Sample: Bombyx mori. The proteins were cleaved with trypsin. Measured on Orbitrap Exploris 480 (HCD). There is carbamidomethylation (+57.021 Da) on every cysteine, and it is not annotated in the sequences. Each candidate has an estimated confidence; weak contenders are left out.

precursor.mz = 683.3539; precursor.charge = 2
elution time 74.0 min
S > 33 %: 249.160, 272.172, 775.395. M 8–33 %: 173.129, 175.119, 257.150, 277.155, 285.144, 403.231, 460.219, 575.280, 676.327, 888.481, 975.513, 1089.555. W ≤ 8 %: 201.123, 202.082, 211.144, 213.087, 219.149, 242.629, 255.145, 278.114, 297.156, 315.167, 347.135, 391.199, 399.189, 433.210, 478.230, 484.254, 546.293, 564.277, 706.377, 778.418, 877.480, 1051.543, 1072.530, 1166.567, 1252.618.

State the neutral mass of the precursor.
1364.693 Da, from (m/z − 1.00728) × 2.

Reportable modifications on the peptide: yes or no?
None to report.

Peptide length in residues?
It contains 12 residues.

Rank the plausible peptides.
LYNSIVTGDIDR
Match confidence: 0.99

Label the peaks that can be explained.
y1 175.12; internal-NS 202.08; a2 249.16; b2 277.16; internal-YN 278.11; internal-NSI-H2O 297.16; internal-NSI 315.17; b3 391.20; y3 403.23; b4-H2O 460.22; b4 478.23; y5 575.28; y6 676.33; y7 775.40; y8 888.48; y9 975.51; y10-NH3 1072.53; y10 1089.56; y11 1252.62
Likely co-fragmented peptide: SIDSSVTIPYER (2+, m/z 683.85): b2 201.12; y4 564.28; y7 877.48; y9 1051.54; y10 1166.57